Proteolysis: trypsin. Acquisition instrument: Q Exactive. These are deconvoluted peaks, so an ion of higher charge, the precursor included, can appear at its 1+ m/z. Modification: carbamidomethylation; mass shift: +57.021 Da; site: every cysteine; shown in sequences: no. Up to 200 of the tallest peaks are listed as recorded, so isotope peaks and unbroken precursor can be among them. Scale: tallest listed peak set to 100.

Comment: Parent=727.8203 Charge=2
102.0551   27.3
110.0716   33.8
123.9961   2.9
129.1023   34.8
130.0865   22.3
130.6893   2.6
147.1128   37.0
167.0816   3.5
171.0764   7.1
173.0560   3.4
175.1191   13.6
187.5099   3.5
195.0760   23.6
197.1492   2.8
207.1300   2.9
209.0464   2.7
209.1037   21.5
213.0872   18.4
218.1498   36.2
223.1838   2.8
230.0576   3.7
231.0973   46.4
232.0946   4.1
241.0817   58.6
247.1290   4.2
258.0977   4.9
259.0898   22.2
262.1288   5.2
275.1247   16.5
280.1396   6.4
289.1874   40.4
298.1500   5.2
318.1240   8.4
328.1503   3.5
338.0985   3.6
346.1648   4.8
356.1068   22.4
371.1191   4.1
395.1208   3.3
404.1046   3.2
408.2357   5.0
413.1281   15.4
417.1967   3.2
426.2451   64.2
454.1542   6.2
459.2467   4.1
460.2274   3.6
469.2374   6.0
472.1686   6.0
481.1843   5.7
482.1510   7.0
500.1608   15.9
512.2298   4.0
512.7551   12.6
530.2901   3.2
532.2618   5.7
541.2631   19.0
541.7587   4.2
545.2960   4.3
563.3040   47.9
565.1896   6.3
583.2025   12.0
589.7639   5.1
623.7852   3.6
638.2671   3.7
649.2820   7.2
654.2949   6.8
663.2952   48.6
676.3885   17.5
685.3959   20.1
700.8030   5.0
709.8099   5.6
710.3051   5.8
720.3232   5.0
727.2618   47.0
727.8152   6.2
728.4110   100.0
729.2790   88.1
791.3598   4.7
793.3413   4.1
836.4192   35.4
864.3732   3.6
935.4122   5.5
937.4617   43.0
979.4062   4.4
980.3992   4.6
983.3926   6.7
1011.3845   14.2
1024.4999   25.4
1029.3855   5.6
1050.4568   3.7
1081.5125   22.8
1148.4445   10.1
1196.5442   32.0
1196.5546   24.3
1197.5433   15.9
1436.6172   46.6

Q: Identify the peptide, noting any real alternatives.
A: EEDGSTCLHHAAK
Match confidence: near certain

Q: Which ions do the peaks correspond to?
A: 102.0551 (a1) | 110.0716 (H immonium) | 129.1023 (y1-H2O) | 130.0865 (y1-NH3) | 147.1128 (y1) | 173.0560 (DG internal) | 209.1037 (HA internal) | 218.1498 (y2) | 231.0973 (a2) | 241.0817 (b2-H2O) | 247.1290 (HH-CO internal) | 259.0898 (b2) | 275.1247 (HH internal) | 280.1396 (HAA internal) | 289.1874 (y3) | 356.1068 (b3-H2O) | 408.2357 (y4-H2O) | 413.1281 (b4-H2O) | 417.1967 (HHAA internal) | 426.2451 (y4) | 459.2467 (LHHA internal) | 460.2274 (y8-H2O++) | 469.2374 (y8++) | 500.1608 (b5-H2O) | 512.2298 (TCLH internal) | 512.7551 (y9++) | 532.2618 (y10-H2O++) | 541.2631 (y10++) | 563.3040 (y5) | 589.7639 (y11-H2O++) | 654.2949 (y12-H2O++) | 663.2952 (y12++) | 676.3885 (y6) | 727.8152 (prec++) | 836.4192 (y7) | 937.4617 (y8) | 1011.3845 (b9-H2O) | 1024.4999 (y9) | 1029.3855 (b9) | 1081.5125 (y10) | 1148.4445 (b10-H2O) | 1196.5442 (y11) | 1197.5433 (y11 13C)